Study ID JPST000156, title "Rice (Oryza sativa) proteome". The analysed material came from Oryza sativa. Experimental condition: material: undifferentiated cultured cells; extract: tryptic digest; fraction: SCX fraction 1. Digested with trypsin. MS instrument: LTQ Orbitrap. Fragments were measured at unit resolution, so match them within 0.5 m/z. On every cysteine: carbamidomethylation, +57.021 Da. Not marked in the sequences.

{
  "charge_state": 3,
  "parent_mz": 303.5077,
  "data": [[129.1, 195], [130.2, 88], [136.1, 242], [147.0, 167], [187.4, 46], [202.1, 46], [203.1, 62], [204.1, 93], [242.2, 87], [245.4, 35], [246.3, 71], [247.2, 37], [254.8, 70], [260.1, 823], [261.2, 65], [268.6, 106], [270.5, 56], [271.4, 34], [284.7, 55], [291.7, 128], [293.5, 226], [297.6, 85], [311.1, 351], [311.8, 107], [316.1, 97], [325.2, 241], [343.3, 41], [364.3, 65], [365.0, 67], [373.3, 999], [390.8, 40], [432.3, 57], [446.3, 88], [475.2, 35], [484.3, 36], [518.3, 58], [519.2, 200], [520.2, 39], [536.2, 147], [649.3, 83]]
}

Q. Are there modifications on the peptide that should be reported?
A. The answer is no.

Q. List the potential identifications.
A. YKDELIK [near certain, 98%]

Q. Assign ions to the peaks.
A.
ion	m/z
y3 or y6++	373.3
y2	260.1
immonium Y	136.1
b5++	325.2
y1-H2O	129.1
y1	147.0
b4	536.2
b4++	268.6
b5-H2O++	316.1
b3++	204.1
y2-H2O	242.2
parent-H2O+++	297.6
b5	649.3

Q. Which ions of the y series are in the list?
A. y1 and y2.

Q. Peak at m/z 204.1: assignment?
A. m/z 204.1 is assigned as b3++, that is, the first 3 residues (YKD), charge 2+.